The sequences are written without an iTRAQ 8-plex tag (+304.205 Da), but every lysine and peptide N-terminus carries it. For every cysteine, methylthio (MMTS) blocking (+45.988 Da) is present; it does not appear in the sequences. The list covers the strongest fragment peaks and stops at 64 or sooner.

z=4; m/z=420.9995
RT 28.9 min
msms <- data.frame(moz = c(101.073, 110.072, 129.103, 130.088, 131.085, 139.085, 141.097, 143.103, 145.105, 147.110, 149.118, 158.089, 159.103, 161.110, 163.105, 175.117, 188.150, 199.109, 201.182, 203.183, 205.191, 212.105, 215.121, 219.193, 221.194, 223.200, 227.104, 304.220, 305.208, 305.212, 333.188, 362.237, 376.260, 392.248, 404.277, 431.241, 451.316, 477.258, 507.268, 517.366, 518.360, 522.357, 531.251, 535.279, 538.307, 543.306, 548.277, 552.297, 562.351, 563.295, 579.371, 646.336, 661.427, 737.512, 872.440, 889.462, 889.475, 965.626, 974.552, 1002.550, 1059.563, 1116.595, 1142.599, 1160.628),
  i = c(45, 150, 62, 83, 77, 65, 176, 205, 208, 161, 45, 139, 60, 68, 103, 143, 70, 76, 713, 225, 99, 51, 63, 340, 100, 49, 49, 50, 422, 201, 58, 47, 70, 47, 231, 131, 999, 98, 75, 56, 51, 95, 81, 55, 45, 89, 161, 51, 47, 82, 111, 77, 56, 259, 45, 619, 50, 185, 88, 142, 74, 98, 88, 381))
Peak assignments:
m/z 175.117: y1
m/z 333.188: y3
m/z 548.277: y5
m/z 737.512: b1
m/z 965.626: b3
m/z 531.251: y5-NH3
m/z 305.212: tag ion
Candidates: {"KLDPAQSASR": 0.90}
Calculated monoisotopic mass: 1679.9780 Da
Mass error: -5.4 ppm
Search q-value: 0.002
Source protein: Spectrin alpha chain, non-erythrocytic 1 (SPTAN1, Q13813)
Observed mass: 1679.969 Da

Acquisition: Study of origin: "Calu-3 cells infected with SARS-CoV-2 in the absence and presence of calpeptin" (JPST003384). The origin of the sample is Homo sapiens. The protein sample was treated with trypsin for digestion. Acquired on TripleTOF 5600.